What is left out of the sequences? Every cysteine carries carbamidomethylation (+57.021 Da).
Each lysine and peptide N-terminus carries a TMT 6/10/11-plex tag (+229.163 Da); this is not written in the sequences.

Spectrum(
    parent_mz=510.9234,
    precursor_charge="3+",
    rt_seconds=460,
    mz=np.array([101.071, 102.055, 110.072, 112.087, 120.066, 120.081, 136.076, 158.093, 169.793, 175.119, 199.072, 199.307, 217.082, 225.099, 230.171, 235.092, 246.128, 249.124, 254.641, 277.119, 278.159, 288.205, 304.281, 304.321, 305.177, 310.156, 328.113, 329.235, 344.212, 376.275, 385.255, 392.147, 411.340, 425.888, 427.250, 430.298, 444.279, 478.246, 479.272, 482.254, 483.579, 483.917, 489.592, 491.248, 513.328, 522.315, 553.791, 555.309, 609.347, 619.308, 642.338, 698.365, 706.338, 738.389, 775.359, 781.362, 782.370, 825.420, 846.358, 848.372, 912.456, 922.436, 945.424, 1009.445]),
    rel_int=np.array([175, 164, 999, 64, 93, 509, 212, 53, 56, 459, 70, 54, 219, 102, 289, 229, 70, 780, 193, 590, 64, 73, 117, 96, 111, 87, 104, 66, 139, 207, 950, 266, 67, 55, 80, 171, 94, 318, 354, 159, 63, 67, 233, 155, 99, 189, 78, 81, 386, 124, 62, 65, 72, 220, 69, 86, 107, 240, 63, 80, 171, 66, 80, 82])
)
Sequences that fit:
1) NM[Oxidation]QSSESHPLR: confident, 99%
Theoretical neutral mass: 1529.7459 Da
Share of listed intensity explained: 47%
Neutral mass: 1529.748 Da
Residues whose order the peaks leave open: none
Peak labels: 110.07 [imm H], 385.26 [y3+], 175.12 [y1+], 609.35 [y5+], 230.17 [tag ion], 825.42 [y7+], 489.59 [parent-CH4SO+++], 738.39 [y6+], 522.32 [y4+], 101.07 [imm Q], 912.46 [y8+], 102.06 [imm E], 491.25 [b2+], 344.21 [b1+], 619.31 [b3+], 305.18 [y5++], 1009.45 [b7+], 555.31 [b3-CH4SO+], 427.25 [b2-CH4SO+], 288.21 [y2+], 706.34 [b4+], 775.36 [b5-H2O+], 112.09 [imm R-NH3], 642.34 [b4-CH4SO+], 158.09 [y1-NH3+]

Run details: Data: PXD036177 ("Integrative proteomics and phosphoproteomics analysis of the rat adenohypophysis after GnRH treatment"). Source organism: Rattus norvegicus. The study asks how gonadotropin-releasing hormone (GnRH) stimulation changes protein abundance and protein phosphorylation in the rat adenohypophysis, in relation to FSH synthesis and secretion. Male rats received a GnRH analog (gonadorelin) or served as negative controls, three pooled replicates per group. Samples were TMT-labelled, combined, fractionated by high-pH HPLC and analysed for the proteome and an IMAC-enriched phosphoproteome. Recorded for this sample: material: adenohypophysis; multiplexed conditions: negative control and GnRH (gonadorelin) treated. Proteins were proteolysed with trypsin. Instrument and fragmentation method: Q Exactive HF, HCD.